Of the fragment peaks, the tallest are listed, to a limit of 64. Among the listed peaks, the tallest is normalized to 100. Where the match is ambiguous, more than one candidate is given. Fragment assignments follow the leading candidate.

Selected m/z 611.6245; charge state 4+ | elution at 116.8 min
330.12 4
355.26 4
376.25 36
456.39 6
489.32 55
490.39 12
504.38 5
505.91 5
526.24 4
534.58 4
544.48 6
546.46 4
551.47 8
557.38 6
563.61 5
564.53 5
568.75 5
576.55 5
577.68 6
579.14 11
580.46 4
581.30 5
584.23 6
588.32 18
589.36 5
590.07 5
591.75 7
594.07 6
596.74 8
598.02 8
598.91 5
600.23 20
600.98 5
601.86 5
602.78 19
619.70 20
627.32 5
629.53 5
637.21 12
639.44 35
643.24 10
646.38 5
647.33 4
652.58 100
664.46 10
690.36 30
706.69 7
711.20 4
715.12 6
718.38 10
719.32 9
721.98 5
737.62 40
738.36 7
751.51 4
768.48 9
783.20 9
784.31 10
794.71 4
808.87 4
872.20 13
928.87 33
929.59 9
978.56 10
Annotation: y(1)+ +K[+229.1629] = 376.25 | y(2)+ +L = 489.32 | y(3)+ +V = 588.32 | y(13)+++ = 619.70 | b(7)++ = 639.44 | b(9)++ +PV = 737.62 | b(12)++ +PGD = 872.20 | b(13)++ or y(13)++ = 928.87 | y(2)+ iso1 = 490.39 | y(3)+ iso1 = 589.36
Match: [+229.1629]-IEDYGLK[+229.1629]PVPGDLVLK[+229.1629]
How sure: 99%
Could also be: none found
Formula: C106[13C]12H194N21[15N]3O30
Monoisotopic mass: 2442.4706 Da
Matched intensity: 35%
Backbone bonds with an ion: 7 of 15
Protein match: Pseudouridylate synthase 7 homolog (PUS7, Q96PZ0)
Position in protein: 492-507
Order not shown by the fragments: I1-D3, Y4-K7, P8-V9, P10-D12

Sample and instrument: The biological source of the sample is Homo sapiens. The sample: fraction: 17. Peptides were generated by digestion with trypsin. The fragmentation method was CID, and the measurements were made on Orbitrap Fusion Lumos. Fragment m/z values are accurate only to about 0.5.